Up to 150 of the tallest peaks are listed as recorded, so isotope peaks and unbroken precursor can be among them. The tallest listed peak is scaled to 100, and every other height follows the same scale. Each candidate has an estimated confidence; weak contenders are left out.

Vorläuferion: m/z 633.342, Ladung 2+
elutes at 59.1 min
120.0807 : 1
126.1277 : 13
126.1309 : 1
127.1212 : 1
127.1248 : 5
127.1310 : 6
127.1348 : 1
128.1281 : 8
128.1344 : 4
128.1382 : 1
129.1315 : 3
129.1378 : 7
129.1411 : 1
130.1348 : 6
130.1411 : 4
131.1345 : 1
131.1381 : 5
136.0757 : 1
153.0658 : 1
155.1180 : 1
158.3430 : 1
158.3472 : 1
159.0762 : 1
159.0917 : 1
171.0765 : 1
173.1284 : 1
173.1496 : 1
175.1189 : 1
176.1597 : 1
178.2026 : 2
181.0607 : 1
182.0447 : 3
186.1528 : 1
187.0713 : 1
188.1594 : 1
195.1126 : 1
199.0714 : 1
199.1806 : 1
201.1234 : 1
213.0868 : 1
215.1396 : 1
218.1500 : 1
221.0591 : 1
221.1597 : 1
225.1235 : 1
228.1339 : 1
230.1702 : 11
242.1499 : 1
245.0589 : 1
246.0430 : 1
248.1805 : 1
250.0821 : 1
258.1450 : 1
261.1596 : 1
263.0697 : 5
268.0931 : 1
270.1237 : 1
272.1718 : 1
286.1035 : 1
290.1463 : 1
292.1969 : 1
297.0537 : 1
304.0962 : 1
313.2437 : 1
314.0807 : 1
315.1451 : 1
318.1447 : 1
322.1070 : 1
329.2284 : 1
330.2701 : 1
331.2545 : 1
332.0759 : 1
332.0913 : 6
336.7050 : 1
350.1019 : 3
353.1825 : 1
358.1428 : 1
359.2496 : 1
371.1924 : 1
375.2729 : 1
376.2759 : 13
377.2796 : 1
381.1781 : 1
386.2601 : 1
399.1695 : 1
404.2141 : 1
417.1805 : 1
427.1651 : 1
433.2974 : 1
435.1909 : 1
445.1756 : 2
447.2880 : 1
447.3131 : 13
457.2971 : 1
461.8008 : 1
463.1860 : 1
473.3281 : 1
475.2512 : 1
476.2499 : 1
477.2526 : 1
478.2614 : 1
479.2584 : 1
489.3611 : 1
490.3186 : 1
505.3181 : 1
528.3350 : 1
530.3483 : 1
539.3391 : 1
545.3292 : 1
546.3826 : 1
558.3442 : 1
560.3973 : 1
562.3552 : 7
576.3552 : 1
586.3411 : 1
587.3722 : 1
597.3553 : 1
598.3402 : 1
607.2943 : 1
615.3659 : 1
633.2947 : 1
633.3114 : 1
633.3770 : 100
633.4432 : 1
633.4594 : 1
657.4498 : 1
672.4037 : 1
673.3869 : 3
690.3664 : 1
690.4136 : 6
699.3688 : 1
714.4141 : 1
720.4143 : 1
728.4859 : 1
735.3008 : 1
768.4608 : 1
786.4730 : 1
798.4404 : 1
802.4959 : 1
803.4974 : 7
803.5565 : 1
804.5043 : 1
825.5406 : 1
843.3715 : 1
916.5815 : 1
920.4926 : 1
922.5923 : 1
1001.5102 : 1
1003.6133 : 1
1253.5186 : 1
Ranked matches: {"DM(ox)SIIQWK(tmt)": 0.99}
Modified residues: oxidation on M2 and a TMT 6/10/11-plex tag on K8; Intensity explained: 46%; Bonds covered: 6 of 7; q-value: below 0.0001; Protein match: Echinoderm microtubule-associated protein-like 4 (Eml4, Q3UMY5); Protein's organism: Mus musculus; Precursor neutral mass: 1264.669 Da; Stretches of unproven order: D1-M2
Identified fragments:
* 376.2759 = y1
* 126.1277 = tag reporter
* 230.1702 = whole tag
* 128.1281 = tag reporter
* 129.1378 = tag reporter
* 803.4974 = y4
* 562.3552 = y2
* 332.0913 = b3-18
* 690.4136 = y3
* 130.1348 = tag reporter
* 127.1310 = tag reporter
* 131.1381 = tag reporter
* 127.1248 = tag reporter
* 263.0697 = b2
* 130.1411 = tag reporter
* 128.1344 = tag reporter
* 350.1019 = b3
* 129.1315 = tag reporter
* 673.3869 = y3-17
* 445.1756 = b4-18
* 1003.6133 = y6
* 672.4037 = y3-18
* 286.1035 = b3-64
* 916.5815 = y5
* 199.0714 = b2-64
* 435.1909 = a4
* 173.1284 = internal-SI-28
* 201.1234 = internal-SI
* 159.0917 = imm W
* 463.1860 = b4
* 242.1499 = internal-IQ
* 359.2496 = y1-17
* 377.2796 = y1 M+1
* 322.1070 = a3
* 786.4730 = y4-17
* 131.1345 = tag reporter
* 127.1348 = tag reporter
* 245.0589 = b2-18
* 127.1212 = tag reporter
* 128.1382 = tag reporter
* 126.1309 = tag reporter
* 545.3292 = y2-17
* 129.1411 = tag reporter
* 804.5043 = y4 M+1
* 315.1451 = internal-QW

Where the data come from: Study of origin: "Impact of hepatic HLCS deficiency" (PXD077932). This sample is of Mus musculus origin. Sample conditions: run type: fraction series; material: liver; genotype: Hlcs floxed; time: 24 h fasted; tmt mix: eGFP-injected control and iCre-injected Hlcs liver knockout; fraction: 13. The enzyme used for digestion was trypsin. These are HCD spectra acquired on Orbitrap Fusion Lumos.